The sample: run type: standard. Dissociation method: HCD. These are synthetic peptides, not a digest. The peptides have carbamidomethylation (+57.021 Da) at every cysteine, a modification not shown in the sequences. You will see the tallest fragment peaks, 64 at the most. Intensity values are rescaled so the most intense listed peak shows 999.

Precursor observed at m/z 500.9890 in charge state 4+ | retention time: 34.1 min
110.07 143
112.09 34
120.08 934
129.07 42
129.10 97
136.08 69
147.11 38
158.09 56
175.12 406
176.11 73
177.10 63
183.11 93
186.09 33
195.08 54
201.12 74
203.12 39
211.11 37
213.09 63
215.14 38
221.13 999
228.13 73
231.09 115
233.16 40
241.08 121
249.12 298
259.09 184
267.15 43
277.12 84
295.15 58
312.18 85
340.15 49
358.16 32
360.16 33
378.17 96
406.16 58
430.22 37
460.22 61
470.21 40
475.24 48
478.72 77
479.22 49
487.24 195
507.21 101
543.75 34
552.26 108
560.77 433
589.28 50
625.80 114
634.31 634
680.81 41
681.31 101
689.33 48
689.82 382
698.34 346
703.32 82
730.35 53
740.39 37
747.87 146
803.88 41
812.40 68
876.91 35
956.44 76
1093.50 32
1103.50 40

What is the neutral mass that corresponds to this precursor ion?
In daltons, 1999.927, from (m/z − 1.00728) × 4.

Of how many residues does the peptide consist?
Peptide length = 15 residues.

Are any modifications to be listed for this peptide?
No, there is none to report.

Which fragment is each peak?
175.12 y1; 475.24 y3; 589.28 y4; 703.32 y5; 430.22 y6(2+); 487.24 y7(2+); 560.77 y8(2+); 634.31 y9(2+); 698.34 y10(2+); 747.87 y11(2+); 812.40 y12(2+); 876.91 y13(2+); 249.12 b2; 378.17 b3; 507.21 b4; 158.09 y1-NH3; 956.44 y7-NH3; 478.72 y7-NH3(2+); 552.26 y8-NH3(2+); 625.80 y9-NH3(2+); 689.82 y10-NH3(2+); 803.88 y12-NH3(2+); 360.16 b3-H2O; 221.13 a2; 228.13 int(VQ); 241.08 int(EE-H2O); 259.09 int(EE); 277.12 int(FE); 340.15 int(EEV-H2O); 358.16 int(EEV); 406.16 int(FEE); 110.07 imm. H; 112.09 imm. R-NH3; 120.08 imm. F; 136.08 imm. Y

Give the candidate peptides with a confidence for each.
TFEEVQFFNRNNYHR - 99%

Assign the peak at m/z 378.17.
m/z 378.17 = b3; the first 3 residues (TFE), charge 1+.

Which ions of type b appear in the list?
b2, b3 and b4.

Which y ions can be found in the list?
y1, y3, y4, y5, y6, y7, y8, y9, y10, y11, y12 and y13.

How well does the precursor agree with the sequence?
Compared with the calculated m/z (500.9895), the error amounts to -1.0 ppm.